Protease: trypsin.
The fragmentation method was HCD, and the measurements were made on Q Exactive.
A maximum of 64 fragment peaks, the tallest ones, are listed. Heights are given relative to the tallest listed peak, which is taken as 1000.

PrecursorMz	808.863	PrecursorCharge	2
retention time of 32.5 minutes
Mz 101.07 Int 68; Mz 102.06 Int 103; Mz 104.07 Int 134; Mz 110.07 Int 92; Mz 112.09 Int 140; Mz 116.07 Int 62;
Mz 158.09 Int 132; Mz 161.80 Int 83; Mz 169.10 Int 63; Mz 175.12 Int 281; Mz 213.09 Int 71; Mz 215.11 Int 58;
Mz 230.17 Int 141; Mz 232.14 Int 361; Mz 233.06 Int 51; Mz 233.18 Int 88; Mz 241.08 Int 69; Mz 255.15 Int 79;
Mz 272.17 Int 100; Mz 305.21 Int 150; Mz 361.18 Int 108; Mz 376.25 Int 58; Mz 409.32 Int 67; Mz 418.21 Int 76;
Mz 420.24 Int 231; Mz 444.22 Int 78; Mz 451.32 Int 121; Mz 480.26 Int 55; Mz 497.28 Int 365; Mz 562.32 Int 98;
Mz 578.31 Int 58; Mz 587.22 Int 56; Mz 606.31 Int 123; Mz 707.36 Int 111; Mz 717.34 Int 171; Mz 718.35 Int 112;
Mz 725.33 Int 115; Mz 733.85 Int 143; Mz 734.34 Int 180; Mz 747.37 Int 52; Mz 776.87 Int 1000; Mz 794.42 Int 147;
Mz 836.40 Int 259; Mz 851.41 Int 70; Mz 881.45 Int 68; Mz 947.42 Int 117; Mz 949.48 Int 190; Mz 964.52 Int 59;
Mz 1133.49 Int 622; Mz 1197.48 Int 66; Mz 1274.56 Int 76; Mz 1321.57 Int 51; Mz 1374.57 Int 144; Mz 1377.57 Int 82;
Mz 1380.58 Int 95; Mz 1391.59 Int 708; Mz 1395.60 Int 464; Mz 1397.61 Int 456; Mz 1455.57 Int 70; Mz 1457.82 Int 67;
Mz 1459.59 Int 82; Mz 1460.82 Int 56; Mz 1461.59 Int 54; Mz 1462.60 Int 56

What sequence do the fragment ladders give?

The neutral mass of the precursor (m/z 808.863, 2+) is 1615.711 Da.

Starting from water plus a proton (19.018), the y series reads from the C-terminus:
y1 175.12: +156.10 = R
y2 232.14: +57.02 = G
y3 361.18: +129.04 = E
y ion 1197.48: +836.30 = a gap, not read here
The whole peptide (MH+) lies 419.24 above the last y ion, matching maybe D, after taking off the terminal +304.21

b ladder from the N-terminus, baseline proton = 1.007:
b1 420.24: +419.23 = maybe D, after taking off the terminal +304.21
b ion 606.31: +186.07 = perhaps W, or A + D, or E + G (order unknown)
b ion 707.36: +101.05 = T
b ion 836.40: +129.04 = E
b ion 949.48: +113.08 = L/I

The complement of y 361.18 lies 307.07 from b 949.48: perhaps C(+57.02) + M(+15.99) (order unknown)

Sequence with mass gaps: <419.23><186.07>TEL<307.07>EGR. L is written for L/I.

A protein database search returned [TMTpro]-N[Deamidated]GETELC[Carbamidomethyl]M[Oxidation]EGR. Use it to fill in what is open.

[TMTpro]-N[Deamidated] weighs 419.234, for the gap of 419.23.
GE weighs 186.064, for the gap of 186.07.
C[Carbamidomethyl]M[Oxidation] weighs 307.066, for the gap of 307.07.
The whole peptide comes to 1615.714 Da, against 1615.711 measured.

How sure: 99%
Peak annotations:
ion	m/z
y(1)	175.12
y(2)	232.14
y(3)	361.18
y(10)	1197.48
b(1)	420.24
b(3)	606.31
b(4)	707.36
b(5)	836.40
b(6)	949.48
y(1)-NH3	158.09
y(2)-NH3	215.11
y(4)-CH4SO	444.22
y(6)-CH4SO	717.34
y(8)-CH4SO	947.42
y(10)-CH4SO	1133.49
a(3)	578.31
prec-CH4SO^2	776.87
immonium E	102.06
immonium R-NH3	112.09
intact tag	305.21